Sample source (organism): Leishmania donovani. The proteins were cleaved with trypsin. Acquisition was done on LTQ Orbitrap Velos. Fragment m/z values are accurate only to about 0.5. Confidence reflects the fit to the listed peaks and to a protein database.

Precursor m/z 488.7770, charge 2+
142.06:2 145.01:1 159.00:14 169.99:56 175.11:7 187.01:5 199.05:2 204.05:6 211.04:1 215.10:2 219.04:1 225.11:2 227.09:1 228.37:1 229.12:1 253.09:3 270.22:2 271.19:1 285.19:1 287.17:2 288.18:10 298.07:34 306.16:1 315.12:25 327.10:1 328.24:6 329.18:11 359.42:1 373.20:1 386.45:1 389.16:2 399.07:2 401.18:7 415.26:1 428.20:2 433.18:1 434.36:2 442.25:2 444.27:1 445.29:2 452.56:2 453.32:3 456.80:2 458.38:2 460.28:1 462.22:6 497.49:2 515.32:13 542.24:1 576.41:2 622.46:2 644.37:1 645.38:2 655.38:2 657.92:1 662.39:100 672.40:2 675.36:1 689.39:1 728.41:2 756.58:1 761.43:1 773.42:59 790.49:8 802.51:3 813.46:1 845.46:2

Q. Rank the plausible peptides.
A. WQFNILR - 99%

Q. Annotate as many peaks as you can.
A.
* 662.39 = y(5)
* 773.42 = y(6)-NH3
* 298.07 = b(2)-NH3
* 315.12 = b(2)
* 515.32 = y(4)
* 288.18 = y(2)
* 790.49 = y(6)
* 401.18 = y(3)
* 175.11 = y(1)
* 462.22 = b(3)
* 802.51 = b(6)
* 672.40 = b(5)-NH3
* 445.29 = b(3)-NH3
* 270.22 = y(2)-H2O

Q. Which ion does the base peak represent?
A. Ion y(5) is the peak at m/z 662.39: the last 5 residues (FNILR), charge 1+.

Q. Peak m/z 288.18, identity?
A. The peak at m/z 288.18 belongs to y(2), i.e. the last 2 residues (LR), charge 1+.